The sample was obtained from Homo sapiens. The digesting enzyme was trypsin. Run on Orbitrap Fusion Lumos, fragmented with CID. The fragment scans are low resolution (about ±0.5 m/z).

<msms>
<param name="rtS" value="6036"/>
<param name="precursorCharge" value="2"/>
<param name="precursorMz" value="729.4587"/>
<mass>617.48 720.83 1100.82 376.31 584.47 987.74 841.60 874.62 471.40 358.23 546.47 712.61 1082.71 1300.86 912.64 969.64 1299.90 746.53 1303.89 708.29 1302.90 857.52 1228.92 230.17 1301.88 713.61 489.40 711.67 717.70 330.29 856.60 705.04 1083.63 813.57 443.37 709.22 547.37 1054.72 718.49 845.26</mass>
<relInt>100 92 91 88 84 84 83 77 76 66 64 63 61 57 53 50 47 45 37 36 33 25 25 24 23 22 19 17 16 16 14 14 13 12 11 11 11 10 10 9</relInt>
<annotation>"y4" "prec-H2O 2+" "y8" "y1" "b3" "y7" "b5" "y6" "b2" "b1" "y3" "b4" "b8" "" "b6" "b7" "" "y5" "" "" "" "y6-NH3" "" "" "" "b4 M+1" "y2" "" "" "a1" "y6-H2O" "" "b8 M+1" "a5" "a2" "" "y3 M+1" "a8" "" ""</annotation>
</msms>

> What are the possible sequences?
[+229.1629]-QLLQEAGIK[+229.1629], confident